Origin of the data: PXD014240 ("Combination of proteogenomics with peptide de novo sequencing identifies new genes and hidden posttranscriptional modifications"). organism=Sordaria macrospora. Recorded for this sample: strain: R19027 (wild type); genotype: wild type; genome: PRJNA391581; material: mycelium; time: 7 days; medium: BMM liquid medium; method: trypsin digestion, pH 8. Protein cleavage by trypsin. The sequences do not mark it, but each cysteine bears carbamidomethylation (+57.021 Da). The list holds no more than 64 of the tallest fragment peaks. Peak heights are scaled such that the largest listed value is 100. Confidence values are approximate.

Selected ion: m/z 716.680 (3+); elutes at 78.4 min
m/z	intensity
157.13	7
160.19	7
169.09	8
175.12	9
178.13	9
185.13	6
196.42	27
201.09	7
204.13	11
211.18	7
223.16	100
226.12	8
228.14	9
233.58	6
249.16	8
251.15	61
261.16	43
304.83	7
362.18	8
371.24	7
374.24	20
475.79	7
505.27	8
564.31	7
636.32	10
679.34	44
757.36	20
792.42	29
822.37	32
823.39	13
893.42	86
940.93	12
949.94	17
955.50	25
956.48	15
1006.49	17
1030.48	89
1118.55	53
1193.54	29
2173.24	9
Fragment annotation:
157.13: internal AL-CO
185.13: internal AL
201.09: internal EA
204.13: y2
223.16: a2
226.12: b4++
228.14: internal LGG
251.15: b2
261.16: y3
362.18: b3-H2O
374.24: y4
505.27: y5
564.31: b5
636.32: y6
679.34: b6
792.42: b7
822.37: y8
893.42: y9
940.93: y17-NH3++
955.50: b8
1030.48: y10
1118.55: b9
1193.54: y11
Matches:
  HIEALDLYYHAADMMLGGK | very high, 99%
Molecular formula: C96H146N24O28S2 | Theoretical neutral mass: 2147.0180 Da | Cleavages seen: 14 of 18 | From protein: Methyltransferase (SMACR_02092, A0A8S8ZKD6) | Residues: 135-153 | Species: Sordaria macrospora | Order not shown by the fragments: H1-I2, E3-A4, A12-D13, G18-K19